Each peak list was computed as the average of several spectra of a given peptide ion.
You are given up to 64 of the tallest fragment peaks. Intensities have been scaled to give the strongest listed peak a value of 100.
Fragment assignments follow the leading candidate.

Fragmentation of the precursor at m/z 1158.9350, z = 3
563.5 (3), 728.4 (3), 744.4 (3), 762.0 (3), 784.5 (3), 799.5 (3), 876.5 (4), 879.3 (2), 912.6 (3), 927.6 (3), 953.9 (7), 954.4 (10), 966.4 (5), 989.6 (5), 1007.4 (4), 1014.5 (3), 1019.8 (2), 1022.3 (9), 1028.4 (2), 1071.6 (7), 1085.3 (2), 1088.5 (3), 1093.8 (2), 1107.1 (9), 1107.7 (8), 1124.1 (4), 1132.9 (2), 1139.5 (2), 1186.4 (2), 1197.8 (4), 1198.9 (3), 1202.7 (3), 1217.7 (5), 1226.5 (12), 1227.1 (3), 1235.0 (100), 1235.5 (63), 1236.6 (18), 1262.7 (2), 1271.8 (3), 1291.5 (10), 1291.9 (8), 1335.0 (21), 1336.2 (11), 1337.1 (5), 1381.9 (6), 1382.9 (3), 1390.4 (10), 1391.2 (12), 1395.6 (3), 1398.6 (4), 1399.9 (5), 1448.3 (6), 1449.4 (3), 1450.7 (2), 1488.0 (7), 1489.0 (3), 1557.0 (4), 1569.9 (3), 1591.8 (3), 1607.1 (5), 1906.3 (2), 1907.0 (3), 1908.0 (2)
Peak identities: y6 = 728.4, y7 = 799.5, y8 = 912.6, b9 = 1007.4, y19++ = 1022.3, y21++ = 1107.1, b22++ = 1139.5, y23++ = 1186.4, y11 = 1197.8, y11 isotope = 1198.9, y24-NH3++ = 1226.5, y24++ = 1235.0, b12 = 1262.7, y25++ or a13 = 1291.5, y26++ = 1335.0, y13 = 1381.9, y13 isotope = 1382.9, y28++ = 1448.3, b29++ = 1488.0, b15 = 1569.9
Top candidate: MMMGEVQSLPSAGLHPALQDALTLALAARPQEK
Confidence: 99%
Not ruled out: none
PTMs: none
Chemical formula: C150H252N42O46S3
Monoisotopic mass: 3473.7833 Da
Share of listed intensity explained: 45%
Cleavages seen: 13 of 32
Protein match: N-acetylneuraminate anomerase NanQ (nanQ, P45424)
Location: 1-33
Order not fixed by the main ion series: M1-E5, V6-Q7, S8-L9, S11-A12, G13-L14, P16-D20, A21-L22, T23-A25, A28-R29, P30-K33

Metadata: The sample originates from Escherichia coli. Fragmentation used: CID. Low-resolution MS/MS; allow 0.5 m/z on fragment masses.